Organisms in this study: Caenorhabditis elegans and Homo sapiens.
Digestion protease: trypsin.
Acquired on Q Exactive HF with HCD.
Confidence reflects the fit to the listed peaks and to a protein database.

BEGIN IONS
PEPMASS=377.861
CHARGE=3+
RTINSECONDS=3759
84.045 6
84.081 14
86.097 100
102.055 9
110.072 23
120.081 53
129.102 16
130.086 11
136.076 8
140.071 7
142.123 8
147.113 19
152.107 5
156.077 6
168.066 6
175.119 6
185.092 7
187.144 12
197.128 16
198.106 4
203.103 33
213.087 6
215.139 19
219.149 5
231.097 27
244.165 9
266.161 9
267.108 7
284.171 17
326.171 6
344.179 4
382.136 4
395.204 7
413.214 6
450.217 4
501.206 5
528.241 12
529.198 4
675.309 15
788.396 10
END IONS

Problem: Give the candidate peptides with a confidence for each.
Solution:
#1 LTELFDEHK [0.99]

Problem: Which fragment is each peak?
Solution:
| m/z | ion |
|---|---|
| 84.045 | Imm-E-H2O |
| 84.081 | Imm-K-NH3 |
| 86.097 | Imm-L/I |
| 102.055 | Imm-E |
| 110.072 | Imm-H |
| 120.081 | Imm-F |
| 129.102 | y1-H2O |
| 130.086 | y1-NH3 |
| 147.113 | y1 |
| 187.144 | a2 |
| 197.128 | b2-H2O |
| 198.106 | y3-H2O^2+ |
| 203.103 | internal TE-CO |
| 213.087 | internal TE-H2O |
| 215.139 | b2 |
| 231.097 | internal TE |
| 266.161 | y2-H2O |
| 267.108 | internal EH |
| 284.171 | y2 |
| 326.171 | b3-H2O |
| 344.179 | b3 |
| 382.136 | internal DEH |
| 395.204 | y3-H2O |
| 413.214 | y3 |
| 450.217 | y7-H2O^2+ |
| 528.241 | y4 |
| 675.309 | y5 |
| 788.396 | y6 |